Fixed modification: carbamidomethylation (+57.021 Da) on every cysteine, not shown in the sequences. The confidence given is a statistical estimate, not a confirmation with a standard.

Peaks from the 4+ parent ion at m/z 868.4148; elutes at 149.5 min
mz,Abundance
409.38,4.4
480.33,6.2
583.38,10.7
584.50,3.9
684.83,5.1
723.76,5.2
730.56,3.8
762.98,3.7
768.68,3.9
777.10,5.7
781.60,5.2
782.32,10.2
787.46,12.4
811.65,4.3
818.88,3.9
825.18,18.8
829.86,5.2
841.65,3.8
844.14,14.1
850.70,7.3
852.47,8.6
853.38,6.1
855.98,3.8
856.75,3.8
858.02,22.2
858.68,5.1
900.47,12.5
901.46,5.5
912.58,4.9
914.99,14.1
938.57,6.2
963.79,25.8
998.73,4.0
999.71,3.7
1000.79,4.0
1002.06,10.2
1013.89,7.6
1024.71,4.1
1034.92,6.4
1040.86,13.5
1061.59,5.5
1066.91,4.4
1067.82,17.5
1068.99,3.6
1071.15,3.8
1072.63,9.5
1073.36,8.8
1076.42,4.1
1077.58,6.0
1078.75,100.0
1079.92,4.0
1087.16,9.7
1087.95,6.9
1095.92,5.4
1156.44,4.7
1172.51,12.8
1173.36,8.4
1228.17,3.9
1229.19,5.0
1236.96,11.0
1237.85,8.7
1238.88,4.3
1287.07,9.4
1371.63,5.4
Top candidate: [Delta:H(2)C(2)]-VLNDDFGLVEGLM[Oxidation]TTIHAYTGDQNTQDAPHR
Certainty: 85%
PTMs: an acetaldehyde adduct on the N-terminus and oxidation on M13; Calculated monoisotopic mass: 3469.6208 Da; Precursor error: +2.7 ppm; Share of listed intensity explained: 24%; Bonds covered: 13 of 30; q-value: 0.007; Observed mass: 3469.630 Da; Order taken from the database: V1-D4, G11-L12, M13-T15, H17-Q23, N24-D27, P29-R31
Fragment ions: 409.38: y3, 480.33: y4, 583.38: b5, 584.50: b5 isotope, 730.56: b6, 787.46: b7, 855.98: y15++, 858.02: y23+++, 900.47: b8, 901.46: b8 isotope, 912.58: y16++, 938.57: y8, 1002.06: y27+++, 1087.16: y19++, 1172.51: y21++, 1236.96: y22++

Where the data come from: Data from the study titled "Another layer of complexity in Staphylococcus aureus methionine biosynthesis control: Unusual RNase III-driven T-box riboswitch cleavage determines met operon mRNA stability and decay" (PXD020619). This sample is of Staphylococcus aureus subsp. aureus str. Newman origin. Recorded for this sample: strain: Newman; material: cells; medium: chemically defined medium without methionine; treatment: methionine addition after methionine deprivation; dose: 10 mM methionine; time: 60 min after methionine addition; method: Orbitrap Elite, label-free. Digested with trypsin. The fragmentation method was CID. The fragment scans are low resolution (about ±0.5 m/z).